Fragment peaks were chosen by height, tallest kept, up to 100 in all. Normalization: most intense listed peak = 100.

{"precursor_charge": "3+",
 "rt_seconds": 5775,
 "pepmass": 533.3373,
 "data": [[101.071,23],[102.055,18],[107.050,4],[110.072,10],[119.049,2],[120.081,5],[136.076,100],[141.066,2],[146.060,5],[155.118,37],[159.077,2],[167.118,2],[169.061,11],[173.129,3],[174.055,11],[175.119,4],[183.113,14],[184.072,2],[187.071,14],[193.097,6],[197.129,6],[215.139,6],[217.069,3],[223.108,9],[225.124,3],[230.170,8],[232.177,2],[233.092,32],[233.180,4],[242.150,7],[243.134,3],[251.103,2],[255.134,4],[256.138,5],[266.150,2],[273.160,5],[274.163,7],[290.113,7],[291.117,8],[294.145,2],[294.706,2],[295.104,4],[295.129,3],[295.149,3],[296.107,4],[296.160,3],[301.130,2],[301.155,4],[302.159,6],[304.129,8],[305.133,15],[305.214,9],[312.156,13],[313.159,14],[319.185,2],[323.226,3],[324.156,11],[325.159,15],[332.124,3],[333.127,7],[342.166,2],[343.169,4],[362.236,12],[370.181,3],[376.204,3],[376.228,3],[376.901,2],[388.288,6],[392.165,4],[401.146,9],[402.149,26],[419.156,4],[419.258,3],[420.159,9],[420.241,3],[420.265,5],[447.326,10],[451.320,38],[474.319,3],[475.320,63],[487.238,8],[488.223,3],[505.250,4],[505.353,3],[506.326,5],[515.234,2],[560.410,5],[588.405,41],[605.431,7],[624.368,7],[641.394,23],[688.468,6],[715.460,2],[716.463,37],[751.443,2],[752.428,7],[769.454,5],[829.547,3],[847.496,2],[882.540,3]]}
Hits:
#1 (tmtpro)-GLLQLQW(kyn)K(tmtpro), 0.90
Modified residues: a TMTpro tag on the N-terminus, oxidation to kynurenine on W7 and a TMTpro tag on K8; Formula: C62[13C]14H126N14[15N]4O18; Monoisotopic mass: 1596.9849 Da; Bond coverage: 7 of 7; Protein's organism: Homo sapiens; Stretches of unproven order: none
Assigned peaks:
101.071: Q immonium
305.214: whole tag
362.236: b1
447.326: a2
451.320: y1
475.320: b2
560.410: a3
588.405: b3
624.368: y2-NH3
641.394: y2
688.468: a4
716.463: b4
751.443: y3-H2O
752.428: y3-NH3
769.454: y3
829.547: b5
882.540: y4

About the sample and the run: Conditions of this sample: organism: Homo sapiens; influenza A virus; strain: A549; material: cells; fraction: F14. The digestion used trypsin. Spectra were acquired by HCD fragmentation.